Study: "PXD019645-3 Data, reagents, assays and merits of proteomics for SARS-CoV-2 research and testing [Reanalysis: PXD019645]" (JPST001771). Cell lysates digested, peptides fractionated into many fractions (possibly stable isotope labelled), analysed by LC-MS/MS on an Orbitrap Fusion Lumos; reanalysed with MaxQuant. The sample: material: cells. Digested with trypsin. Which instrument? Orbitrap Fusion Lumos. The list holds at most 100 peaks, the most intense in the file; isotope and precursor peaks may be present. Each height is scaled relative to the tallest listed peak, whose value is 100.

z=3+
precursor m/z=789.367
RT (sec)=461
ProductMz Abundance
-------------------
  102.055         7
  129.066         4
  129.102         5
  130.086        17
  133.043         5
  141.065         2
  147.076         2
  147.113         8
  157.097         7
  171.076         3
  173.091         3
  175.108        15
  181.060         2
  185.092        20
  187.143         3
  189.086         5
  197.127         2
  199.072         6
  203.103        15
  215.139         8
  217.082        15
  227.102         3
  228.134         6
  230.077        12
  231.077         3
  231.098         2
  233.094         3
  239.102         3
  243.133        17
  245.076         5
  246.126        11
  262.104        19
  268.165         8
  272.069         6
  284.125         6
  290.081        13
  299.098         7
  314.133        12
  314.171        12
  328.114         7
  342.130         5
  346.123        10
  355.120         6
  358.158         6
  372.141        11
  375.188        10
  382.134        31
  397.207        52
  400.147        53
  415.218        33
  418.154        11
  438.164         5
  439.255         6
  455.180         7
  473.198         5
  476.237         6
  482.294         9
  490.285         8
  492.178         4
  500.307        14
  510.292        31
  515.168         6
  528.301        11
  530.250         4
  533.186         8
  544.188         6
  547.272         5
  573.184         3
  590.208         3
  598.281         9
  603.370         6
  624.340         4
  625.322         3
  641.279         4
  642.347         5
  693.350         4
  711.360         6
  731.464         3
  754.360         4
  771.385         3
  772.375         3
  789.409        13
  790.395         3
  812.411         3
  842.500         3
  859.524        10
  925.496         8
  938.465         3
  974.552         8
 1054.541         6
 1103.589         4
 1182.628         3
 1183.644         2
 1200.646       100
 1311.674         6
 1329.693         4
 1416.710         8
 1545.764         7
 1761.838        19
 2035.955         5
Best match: TTEC[Carbamidomethyl]ISEESEPEDQKLTLEK
Posterior probability: 99%
Mods: carbamidomethylation on C4
Molecular formula: C97H160N24O42S
Calculated mass: 2365.0843 Da
Share of listed intensity explained: 35%
Cleavages seen: 14 of 19
Order not shown by the fragments: E3-C4, S6-E7, T17-E19
Peak labels:
147.113  y1
490.285  y4
603.370  y5
731.464  y6
859.524  y7
974.552  y8
1103.589  y9
1200.646  y10
1329.693  y11
1416.710  y12
1545.764  y13
1761.838  y15
203.103  b2
492.178  b4
129.102  y1-18
130.086  y1-17
842.500  y7-17
1182.628  y10-18
1311.674  y11-18
185.092  b2-18
314.133  b3-18
175.108  a2
328.114  internal-SEE-18
342.130  internal-PED
346.123  internal-SEE
598.281  internal-PEDQK
102.055  immonium E
133.043  immonium C(cam)